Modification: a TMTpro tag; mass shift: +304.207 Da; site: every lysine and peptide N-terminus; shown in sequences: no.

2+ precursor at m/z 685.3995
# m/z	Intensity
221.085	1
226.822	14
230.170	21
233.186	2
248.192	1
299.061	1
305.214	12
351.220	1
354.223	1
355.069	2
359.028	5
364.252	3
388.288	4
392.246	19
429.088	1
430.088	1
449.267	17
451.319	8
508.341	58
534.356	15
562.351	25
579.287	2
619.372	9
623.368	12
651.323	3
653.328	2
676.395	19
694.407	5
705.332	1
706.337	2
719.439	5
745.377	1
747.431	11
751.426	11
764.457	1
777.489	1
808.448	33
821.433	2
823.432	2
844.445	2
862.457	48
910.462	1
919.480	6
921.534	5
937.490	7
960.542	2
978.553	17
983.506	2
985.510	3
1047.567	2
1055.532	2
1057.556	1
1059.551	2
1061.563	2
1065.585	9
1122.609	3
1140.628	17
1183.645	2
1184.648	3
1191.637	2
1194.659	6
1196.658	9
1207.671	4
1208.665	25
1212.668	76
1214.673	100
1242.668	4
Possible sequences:
1. SGIGGADGK (99%)
Molecular formula: C46[13C]14H102N12[15N]4O19; Calculated mass: 1368.7858 Da; Error: -1.0 ppm; Intensity explained: 49%; Bonds covered: 8 of 8; Order not shown by the fragments: none
Assigned peaks:
- 305.21: cleaved tag
- 364.25: a1
- 392.25: b1
- 449.27: b2
- 451.32: y1
- 508.34: y2
- 534.36: a3
- 562.35: b3
- 619.37: b4
- 623.37: y3
- 676.40: b5
- 694.41: y4
- 719.44: a6
- 747.43: b6
- 751.43: y5
- 808.45: y6
- 844.45: b7-H2O
- 862.46: b7
- 919.48: b8
- 921.53: y7
- 960.54: y8-H2O
- 978.55: y8

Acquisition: Digestion of the proteins employed trypsin. The spectra were recorded on Orbitrap Fusion Lumos.